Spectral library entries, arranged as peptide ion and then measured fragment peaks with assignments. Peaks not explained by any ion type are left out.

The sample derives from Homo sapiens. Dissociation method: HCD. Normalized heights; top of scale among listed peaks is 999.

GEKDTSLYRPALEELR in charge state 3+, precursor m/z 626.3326
  136.076 250 imm Y
  157.108 49 y1-H2O
  158.093 58 y1-NH3
  159.077 92 a2
  175.119 458 y1
  187.072 52 b2
  288.204 633 y2
  573.817 182 y9 2+
  630.355 96 y10 2+
  673.877 260 y11 2+
  715.395 60 y12-H2O 2+
  724.401 834 y12 2+
  781.917 999 y13 2+
  827.466 342 y7
  845.958 227 y14 2+
  966.531 63 y8-NH3
  1129.594 56 y9-NH3
Probability: 99%

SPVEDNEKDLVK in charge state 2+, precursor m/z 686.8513
  129.103 458 y1-H2O
  130.087 415 y1-NH3
  147.113 553 y1
  157.098 880 a2
  185.092 693 b2
  246.181 235 y2
  266.150 465 b3-H2O
  284.162 523 b3
  326.172 82 PVE internal
  359.266 247 y3
  413.203 184 b4
  441.208 406 b8-H2O 2+
  456.283 86 y4-H2O
  474.292 236 y4
  507.725 176 b9 2+
  528.236 210 b5
  536.280 160 y9-H2O 2+
  564.273 79 b10 2+
  594.813 260 y10 2+
  602.389 236 y5
  643.338 345 y11 2+
  643.840 362 y11 2+ isotope
  677.854 132 prec-H2O 2+
  731.430 133 y6
  845.482 423 y7
  960.502 688 y8
  996.428 150 b9-H2O
  1014.444 290 b9
  1071.535 316 y9-H2O
  1089.545 999 y9
  1127.536 254 b10
  1188.608 583 y10
  1226.586 213 b11
Probability: 99%

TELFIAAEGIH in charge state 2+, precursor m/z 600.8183
  102.055 59 imm E
  110.072 107 imm H
  120.081 258 imm F
  156.077 409 y1
  185.128 66 IA internal
  203.102 373 a2
  231.097 999 b2
  233.165 166 LF-CO internal
  261.159 133 LF internal
  326.180 200 y3
  344.181 426 b3
  437.216 60 y4-H2O
  455.225 71 y4
  491.251 94 b4
  526.259 169 y5
  579.294 52 y6-H2O
  597.299 431 y6
  710.383 368 y7
  857.451 296 y8
  970.532 236 y9
Probability: 99%